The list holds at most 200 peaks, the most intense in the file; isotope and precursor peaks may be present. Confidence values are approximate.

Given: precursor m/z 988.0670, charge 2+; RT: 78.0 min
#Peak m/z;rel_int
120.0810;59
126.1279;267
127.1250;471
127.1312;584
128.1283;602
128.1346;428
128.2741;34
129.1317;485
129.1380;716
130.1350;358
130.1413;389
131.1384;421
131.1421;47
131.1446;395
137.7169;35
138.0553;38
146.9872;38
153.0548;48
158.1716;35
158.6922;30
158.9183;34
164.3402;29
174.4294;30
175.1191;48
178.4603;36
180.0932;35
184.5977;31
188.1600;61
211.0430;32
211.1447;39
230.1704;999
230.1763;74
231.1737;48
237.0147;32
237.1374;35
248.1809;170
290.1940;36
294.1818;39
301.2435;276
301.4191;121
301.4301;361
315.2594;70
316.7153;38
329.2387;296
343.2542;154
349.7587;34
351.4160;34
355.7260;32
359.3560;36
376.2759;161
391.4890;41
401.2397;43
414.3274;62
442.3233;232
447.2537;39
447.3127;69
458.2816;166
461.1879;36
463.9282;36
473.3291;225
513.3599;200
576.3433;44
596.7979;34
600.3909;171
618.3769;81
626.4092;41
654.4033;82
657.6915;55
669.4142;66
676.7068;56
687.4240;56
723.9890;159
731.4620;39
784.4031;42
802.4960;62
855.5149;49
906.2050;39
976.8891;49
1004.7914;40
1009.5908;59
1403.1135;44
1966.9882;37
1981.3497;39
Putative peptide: (+229.16)-VLASSPIM(+15.99)EAIGNAK(+229.16), confident
Modifications: a TMT 6/10/11-plex tag on the N-terminus, oxidation on M8 and a TMT 6/10/11-plex tag on K15; Chemical formula: C81[13C]8H153N19[15N]2O26S; Theoretical neutral mass: 1974.1225 Da; Intensity explained: 70%; Measured neutral mass: 1974.119 Da; Stretches of unproven order: P6-E9, G12-N13
Interpreted peaks: 126.1279 -> reporter ion, 127.1250 -> reporter ion, 127.1312 -> reporter ion, 128.1283 -> reporter ion, 128.1346 -> reporter ion, 129.1317 -> reporter ion, 129.1380 -> reporter ion, 130.1350 -> reporter ion, 130.1413 -> reporter ion, 131.1384 -> reporter ion, 131.1421 -> reporter ion, 131.1446 -> reporter ion, 230.1704 -> tag ion, 231.1737 -> tag ion isotope, 301.2435 -> a1, 329.2387 -> b1, 376.2759 -> y1, 414.3274 -> a2, 442.3233 -> b2, 447.3127 -> y2, 513.3599 -> b3, 600.3909 -> b4, 618.3769 -> y4, 669.4142 -> b5-18, 687.4240 -> b5, 731.4620 -> y5, 802.4960 -> y6

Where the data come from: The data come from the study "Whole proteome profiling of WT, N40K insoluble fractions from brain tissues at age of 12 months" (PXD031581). Origin (species): Mus musculus. Experimental condition: run type: fraction series; material: hippocampus; time: 12 months of age; extract: RIPA-insoluble fraction (8 M urea, 2% SDS); tmt mix: wild type and N40K transgenic; fraction: 32. Digestion: trypsin. Tandem mass spectra were obtained on Q Exactive HF by means of HCD fragmentation.